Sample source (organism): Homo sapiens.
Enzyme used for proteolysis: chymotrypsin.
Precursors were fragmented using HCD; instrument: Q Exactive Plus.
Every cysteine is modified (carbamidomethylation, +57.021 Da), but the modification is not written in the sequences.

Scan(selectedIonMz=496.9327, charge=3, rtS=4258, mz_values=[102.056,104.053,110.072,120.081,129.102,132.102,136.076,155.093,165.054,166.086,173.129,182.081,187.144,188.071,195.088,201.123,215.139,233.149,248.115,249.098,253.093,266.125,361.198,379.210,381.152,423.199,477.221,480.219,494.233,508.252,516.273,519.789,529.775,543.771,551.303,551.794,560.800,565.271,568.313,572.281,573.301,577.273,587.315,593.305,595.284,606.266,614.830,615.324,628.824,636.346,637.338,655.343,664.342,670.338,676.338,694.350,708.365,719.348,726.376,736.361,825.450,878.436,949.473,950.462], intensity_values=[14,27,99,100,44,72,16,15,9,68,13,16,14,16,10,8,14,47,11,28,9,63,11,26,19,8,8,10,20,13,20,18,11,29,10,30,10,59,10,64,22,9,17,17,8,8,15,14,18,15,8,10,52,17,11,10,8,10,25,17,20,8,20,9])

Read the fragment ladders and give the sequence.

In neutral form, the 3+ precursor at m/z 496.9327 has a mass of 1487.776 Da.

y series from the C-terminal end, starting value H2O + H+ (19.018):
y1 132.102: +113.084 = L/I
y2 233.149: +101.047 = T
y? 655.343: +422.194 = a gap, left open
y? 726.376: +71.033 = A
y? 825.450: +99.074 = V
Last y ion to MH+: 663.33 = a gap, left open

b-ion ladder, read starting at the N-terminus, from a single proton (1.007):
b2 266.125: +265.118 = a gap that fits H + Q (order open)
b3 379.210: +113.085 = L/I
b4 508.252: +129.042 = E
b5 565.271: +57.019 = G
b6 664.342: +99.071 = V
b? 949.473: +285.131 = a gap that fits E + R, or V + W (order open)

Across the two ladders, b 949.473 to the complement of y 655.343: 115.03 = D
Across the two ladders, b 949.473 to the complement of y 233.149: 307.17 = a gap, left open

What the steps support is [265.118]LEGVVAD[307.17]TL; they leave the rest open. Each L may be isoleucine.

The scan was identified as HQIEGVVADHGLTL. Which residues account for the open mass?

265.118 Da is HQ, whose residues add up to 265.117.
307.17 Da is HGL, whose residues add up to 307.164.
Peptide mass: 1487.773 Da (calculated).

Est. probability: 99%
Matched peaks: H immonium (110.072), y1+ (132.102), b11++ (572.281), b2+ (266.125), b5+ (565.271), b6+ (664.342), y2+ (233.149), b10++ (543.771), b2-NH3+ (249.098), b3+ (379.210), y7+ (726.376), b9+ (949.473), y8+ (825.450), internal-ADHG (381.152), b12++ (628.824), b13-H2O++ (670.338), a6+ (636.346), y2-H2O+ (215.139), E immonium (102.056), b4+ (508.252), b3-H2O+ (361.198), b2-H2O+ (248.115), y6+ (655.343), internal-HG (195.088), internal-DH (253.093), y7-H2O+ (708.365), y6-H2O+ (637.338), internal-VADH (423.199)